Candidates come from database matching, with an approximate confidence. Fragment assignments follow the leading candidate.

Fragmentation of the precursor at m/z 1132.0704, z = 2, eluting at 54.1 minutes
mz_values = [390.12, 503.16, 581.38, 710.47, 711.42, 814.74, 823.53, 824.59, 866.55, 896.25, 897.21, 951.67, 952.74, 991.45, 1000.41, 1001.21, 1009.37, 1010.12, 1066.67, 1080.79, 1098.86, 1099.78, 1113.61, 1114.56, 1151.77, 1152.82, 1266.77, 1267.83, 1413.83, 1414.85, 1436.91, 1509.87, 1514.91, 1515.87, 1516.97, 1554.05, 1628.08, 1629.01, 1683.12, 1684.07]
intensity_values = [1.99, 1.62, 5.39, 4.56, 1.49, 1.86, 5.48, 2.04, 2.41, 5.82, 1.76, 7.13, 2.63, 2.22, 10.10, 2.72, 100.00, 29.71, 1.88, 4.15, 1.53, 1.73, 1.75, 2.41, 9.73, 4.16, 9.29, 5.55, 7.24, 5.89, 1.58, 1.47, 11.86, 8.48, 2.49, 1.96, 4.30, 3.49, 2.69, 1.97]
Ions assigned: 581.38 = y5+; 710.47 = y6+; 711.42 = y6+ isotope; 823.53 = y7+; 824.59 = y7+ isotope; 896.25 = y15++; 951.67 = y8+; 952.74 = y8+ isotope; 1000.41 = y17-H2O++; 1009.37 = y17++; 1080.79 = y9+; 1151.77 = y10+; 1152.82 = y10+ isotope; 1266.77 = y11+; 1267.83 = y11+ isotope; 1413.83 = y12+; 1414.85 = y12+ isotope; 1514.91 = y13+; 1515.87 = y13+ isotope; 1628.08 = y14+; 1629.01 = y14+ isotope; 1683.12 = b14+; 1684.07 = b14+ isotope
Best hit: FVPEYLTFDAEKLEGTFTR, probability 99%
PTMs: none | Chemical formula: C106H155N23O32 | Calculated mass: 2262.1208 Da | Bonds covered: 12 of 18 | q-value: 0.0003 | Taxon: Bacillus subtilis | Precursor neutral mass: 2262.126 Da | Peptide ends: one end was not made by the enzyme

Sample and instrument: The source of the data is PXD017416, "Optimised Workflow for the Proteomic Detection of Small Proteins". The sample was sourced from Bacillus subtilis subsp. subtilis str. 168. Experimental condition: strain: 168 trp+; material: cells (intracellular proteins); extract: Arg-C digest; method: LTQ Orbitrap Elite, CID. Fragmented using CID. Fragments were measured at unit resolution, so match them within 0.5 m/z.